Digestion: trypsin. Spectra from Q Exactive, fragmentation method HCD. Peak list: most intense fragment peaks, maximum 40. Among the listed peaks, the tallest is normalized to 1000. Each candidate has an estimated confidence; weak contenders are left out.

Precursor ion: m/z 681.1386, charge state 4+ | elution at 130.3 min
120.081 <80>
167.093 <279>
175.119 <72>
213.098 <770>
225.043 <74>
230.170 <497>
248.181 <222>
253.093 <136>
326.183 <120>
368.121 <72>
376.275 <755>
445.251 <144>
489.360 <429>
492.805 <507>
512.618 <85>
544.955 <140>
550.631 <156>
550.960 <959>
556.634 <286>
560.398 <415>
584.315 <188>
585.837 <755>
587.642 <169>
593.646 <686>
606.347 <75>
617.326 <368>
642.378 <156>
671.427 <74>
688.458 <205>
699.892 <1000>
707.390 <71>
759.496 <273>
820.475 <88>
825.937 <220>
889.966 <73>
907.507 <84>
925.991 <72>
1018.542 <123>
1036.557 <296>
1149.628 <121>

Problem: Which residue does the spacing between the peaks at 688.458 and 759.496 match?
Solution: The separation is 71.038, consistent with alanine (A) at residue mass 71.037.

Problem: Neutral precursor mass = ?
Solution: Neutral mass = 4 × (m/z − 1.00728) = 2720.525 Da.

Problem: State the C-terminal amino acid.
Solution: Lysine, i.e. K.

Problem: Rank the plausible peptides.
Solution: (tmt)-RIVITGDADIDHDQALAQAIK(tmt), probability 99%

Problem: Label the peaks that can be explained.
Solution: 376.275 is y1+ +K(tmt), 489.360 is y2+ +I, 560.398 is y3+ +A, 688.458 is y4+ +Q, 759.496 is y5+ +A, 492.805 is b7++, 585.837 is b9++ +AD, 642.378 is b10++ +I, 699.892 is b11++ +D, 512.618 is b12+++ +H, 825.937 is b13++ +D, 550.960 is b13+++, 889.966 is b14++ +Q, 593.646 is b14+++, 617.326 is b15+++ +A, 671.427 is y4-NH3+, 253.093 is internal DH, 368.121 is internal DHD, 230.170 is whole tag

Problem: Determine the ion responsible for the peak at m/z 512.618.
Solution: m/z 512.618 is labelled b12+++, which refers to the first 12 residues (RIVITGDADIDH), charge 3+.

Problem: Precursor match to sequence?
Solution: The calculated m/z comes out at 681.1379, for an error of +1.0 ppm.

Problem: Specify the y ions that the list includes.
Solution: y1, y2, y3, y4 and y5.